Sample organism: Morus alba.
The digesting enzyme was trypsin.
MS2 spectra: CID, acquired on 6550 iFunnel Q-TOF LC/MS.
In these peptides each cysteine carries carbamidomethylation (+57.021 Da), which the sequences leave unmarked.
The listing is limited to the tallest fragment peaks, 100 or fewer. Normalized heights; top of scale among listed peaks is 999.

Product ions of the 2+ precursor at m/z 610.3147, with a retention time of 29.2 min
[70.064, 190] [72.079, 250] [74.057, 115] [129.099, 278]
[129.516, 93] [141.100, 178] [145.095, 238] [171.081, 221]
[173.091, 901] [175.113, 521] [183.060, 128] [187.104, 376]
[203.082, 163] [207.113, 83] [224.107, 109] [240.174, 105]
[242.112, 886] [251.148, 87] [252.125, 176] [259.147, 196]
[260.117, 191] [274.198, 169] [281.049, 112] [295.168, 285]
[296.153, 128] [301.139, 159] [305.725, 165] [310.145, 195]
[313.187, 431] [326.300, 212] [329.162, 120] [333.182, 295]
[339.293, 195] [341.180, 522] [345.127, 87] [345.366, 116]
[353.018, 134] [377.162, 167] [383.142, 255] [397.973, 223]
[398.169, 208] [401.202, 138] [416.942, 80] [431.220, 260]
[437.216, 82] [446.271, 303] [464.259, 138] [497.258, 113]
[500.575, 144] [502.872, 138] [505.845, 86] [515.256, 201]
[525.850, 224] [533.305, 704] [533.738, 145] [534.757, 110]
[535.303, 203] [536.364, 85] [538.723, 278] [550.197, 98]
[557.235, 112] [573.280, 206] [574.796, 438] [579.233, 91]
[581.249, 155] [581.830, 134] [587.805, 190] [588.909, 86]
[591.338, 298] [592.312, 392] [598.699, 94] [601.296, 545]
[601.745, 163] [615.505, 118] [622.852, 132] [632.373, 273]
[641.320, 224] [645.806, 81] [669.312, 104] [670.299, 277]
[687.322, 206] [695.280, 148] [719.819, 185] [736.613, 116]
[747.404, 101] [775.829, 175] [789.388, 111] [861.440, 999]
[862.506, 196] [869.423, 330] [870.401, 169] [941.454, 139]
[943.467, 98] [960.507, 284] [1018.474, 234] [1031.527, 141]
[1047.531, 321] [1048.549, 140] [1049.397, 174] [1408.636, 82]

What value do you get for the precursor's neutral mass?
Subtract 1.00728 from the m/z and multiply the result by 2: 1218.615 Da.

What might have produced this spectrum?
ATSVNDVSIGTR
Confidence: almost certain

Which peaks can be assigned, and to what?
imm V (72.079) | a2 (145.095) | b2 (173.091) | b3-H2O (242.112) | y3 (333.182) | b4-H2O (341.180) | y8++ (431.220) | y4 (446.271) | y5 (533.305) | y11++ (574.796) | y6 (632.373) | b7-H2O (669.312) | b7-NH3 (670.299) | b7 (687.322) | y7 (747.404) | y8 (861.440) | b9-H2O (869.423) | b9-NH3 (870.401) | y9-NH3 (943.467) | y9 (960.507) | y10 (1047.531)